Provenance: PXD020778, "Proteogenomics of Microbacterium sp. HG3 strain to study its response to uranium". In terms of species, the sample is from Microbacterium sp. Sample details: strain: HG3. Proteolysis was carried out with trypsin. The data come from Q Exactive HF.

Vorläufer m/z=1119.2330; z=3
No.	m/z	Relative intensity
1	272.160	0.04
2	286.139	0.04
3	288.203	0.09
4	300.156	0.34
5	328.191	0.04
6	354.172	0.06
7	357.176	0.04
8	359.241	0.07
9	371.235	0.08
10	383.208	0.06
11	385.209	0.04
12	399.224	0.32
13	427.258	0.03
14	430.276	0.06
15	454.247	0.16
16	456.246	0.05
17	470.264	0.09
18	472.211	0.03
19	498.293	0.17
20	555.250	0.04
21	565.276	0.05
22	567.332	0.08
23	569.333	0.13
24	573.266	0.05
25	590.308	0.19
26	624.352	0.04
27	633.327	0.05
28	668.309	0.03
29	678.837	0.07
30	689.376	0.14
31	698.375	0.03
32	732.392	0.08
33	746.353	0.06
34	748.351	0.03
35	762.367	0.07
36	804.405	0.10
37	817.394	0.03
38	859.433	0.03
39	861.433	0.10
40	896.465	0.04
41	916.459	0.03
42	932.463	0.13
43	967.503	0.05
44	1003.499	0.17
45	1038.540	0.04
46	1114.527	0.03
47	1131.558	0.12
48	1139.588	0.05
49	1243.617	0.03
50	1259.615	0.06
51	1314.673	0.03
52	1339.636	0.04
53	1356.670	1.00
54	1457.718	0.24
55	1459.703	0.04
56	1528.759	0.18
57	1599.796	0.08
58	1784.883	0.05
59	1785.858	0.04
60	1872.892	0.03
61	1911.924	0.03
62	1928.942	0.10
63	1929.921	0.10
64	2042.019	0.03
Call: ADIVVAYEPVWAIGSGQAATPQQAQDVC[Carbamidomethyl]AALR - 99%
Chemical formula: C147H231N41O47S; Monoisotopic mass: 3354.6667 Da; Precursor mass error: +3.1 ppm; Matched intensity: 76%; Bond coverage: 23 of 31; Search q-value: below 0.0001; Measured neutral mass: 3354.677 Da; Order not shown by the fragments: A1-I3, P9-A12, G14-S15, G16-Q17, L31-R32
Ion assignments: y2 288.203, y3 359.241, y4 430.276, y5 590.308, y6 689.376, y7 804.405, y8 932.463, y9 1003.499, y10 1131.558, y11 1259.615, y12 1356.670, y12++ 678.837, y13 1457.718, y14 1528.759, y15 1599.796, y17 1784.883, y19 1928.942, y20 2042.019, b3 300.156, b4 399.224, b5 498.293, b6 569.333, b7 732.392, b8 861.433, b12 1314.673, y10-NH3 1114.527, y12-NH3 1339.636, a3 272.160, int PVW 383.208, int DIVV 427.258, int PVWA 454.247, int PVWAI 567.332, int PVWAIG 624.352